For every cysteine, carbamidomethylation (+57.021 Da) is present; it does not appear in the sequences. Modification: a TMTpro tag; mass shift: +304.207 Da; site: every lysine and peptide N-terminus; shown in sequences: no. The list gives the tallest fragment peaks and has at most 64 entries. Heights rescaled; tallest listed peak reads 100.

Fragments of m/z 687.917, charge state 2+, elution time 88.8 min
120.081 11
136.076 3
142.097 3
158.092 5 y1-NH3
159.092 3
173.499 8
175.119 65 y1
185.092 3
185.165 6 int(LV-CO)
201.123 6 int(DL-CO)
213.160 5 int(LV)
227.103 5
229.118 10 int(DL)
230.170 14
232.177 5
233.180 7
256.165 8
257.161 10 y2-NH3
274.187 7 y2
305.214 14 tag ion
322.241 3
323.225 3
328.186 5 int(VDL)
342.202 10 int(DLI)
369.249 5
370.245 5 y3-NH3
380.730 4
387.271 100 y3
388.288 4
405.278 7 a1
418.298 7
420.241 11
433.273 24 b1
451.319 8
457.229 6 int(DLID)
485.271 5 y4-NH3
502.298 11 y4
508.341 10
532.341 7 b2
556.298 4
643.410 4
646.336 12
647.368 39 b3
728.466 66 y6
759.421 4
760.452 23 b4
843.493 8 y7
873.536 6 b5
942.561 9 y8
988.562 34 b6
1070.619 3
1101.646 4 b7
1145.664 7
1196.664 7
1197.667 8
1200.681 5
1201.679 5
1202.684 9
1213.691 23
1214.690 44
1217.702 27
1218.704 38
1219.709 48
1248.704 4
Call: QVDLIDLVR (very strong)
Modifications: only the fixed ones; Calculated mass: 1373.8203 Da; Matched intensity: 57%; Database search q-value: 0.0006; Protein's organism: Rattus norvegicus; Precursor neutral mass: 1373.819 Da; Order not shown by the fragments: none

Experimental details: Source species: Rattus norvegicus. Protease for the digest: trypsin. MS2 spectra: HCD, acquired on Orbitrap Fusion.